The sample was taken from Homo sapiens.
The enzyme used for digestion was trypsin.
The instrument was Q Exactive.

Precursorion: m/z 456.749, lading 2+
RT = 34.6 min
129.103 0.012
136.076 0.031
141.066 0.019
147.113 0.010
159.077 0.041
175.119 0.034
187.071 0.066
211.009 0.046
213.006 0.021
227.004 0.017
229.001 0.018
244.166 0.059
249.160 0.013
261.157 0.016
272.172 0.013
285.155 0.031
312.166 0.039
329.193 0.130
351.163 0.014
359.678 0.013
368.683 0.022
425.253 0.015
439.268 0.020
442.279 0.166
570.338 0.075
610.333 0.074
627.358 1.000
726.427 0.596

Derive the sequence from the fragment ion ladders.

The precursor m/z of 456.749 at charge 2+ translates to a neutral mass of 911.483 Da.

y series, reading in from the C-terminus, initial value water plus a proton (19.018):
y1 175.119: +156.101 = R
y2 272.172: +97.053 = P
y3 329.193: +57.021 = G
y4 442.279: +113.086 = L/I
y5 570.338: +128.059 = Q
y6 627.358: +57.020 = G
y7 726.427: +99.069 = V
Subtracting the last y ion from MH+: 186.06 = tentatively W, or A + D, or E + G, order unknown

Partial sequence: [186.06 Da]VGQLGPR. Leu and Ile weigh the same, so both are written L.

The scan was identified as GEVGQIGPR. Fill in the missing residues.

Gap 186.06 -> GE (186.064)
Its calculated mass is 911.482 Da, and the precursor gives 911.483.

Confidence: confident
Fragment assignments: {"159.077": "a2", "175.119": "y1", "187.071": "b2", "272.172": "y2", "285.155": "int. VGQ", "312.166": "y3-NH3", "329.193": "y3", "425.253": "y4-NH3", "442.279": "y4", "570.338": "y5", "610.333": "y6-NH3", "627.358": "y6", "726.427": "y7"}